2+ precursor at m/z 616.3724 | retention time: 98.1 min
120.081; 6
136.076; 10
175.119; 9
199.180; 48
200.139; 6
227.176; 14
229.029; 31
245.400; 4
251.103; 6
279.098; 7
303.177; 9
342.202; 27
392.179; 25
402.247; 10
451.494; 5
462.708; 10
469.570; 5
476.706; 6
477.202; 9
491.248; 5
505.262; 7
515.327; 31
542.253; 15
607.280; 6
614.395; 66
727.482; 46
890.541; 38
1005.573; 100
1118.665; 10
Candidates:
- LLDYLVIVGAR (confidence 99%)
Modified residues: none; Elemental formula: C58H98N14O15; Mass error: -2.7 ppm; Explained intensity: 82%; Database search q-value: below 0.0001; Protein's organism: Homo sapiens
Interpreted peaks: 175.119 [y1]; 303.177 [y3]; 402.247 [y4]; 515.327 [y5]; 614.395 [y6]; 727.482 [y7]; 890.541 [y8]; 1005.573 [y9]; 1118.665 [y10]; 227.176 [b2]; 342.202 [b3]; 505.262 [b4]; 199.180 [a2]; 251.103 [internal DY-CO]; 279.098 [internal DY]; 392.179 [internal LDY]; 491.248 [internal DYLV]; 136.076 [Imm-Y]

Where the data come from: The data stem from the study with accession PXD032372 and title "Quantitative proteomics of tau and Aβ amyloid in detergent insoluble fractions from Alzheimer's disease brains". The sample material stems from Homo sapiens. Sample details: material: frontal cortex; clinical group: Alzheimer's disease. Digestion of the proteins employed trypsin. Instrument: Orbitrap Eclipse (fragmentation by HCD).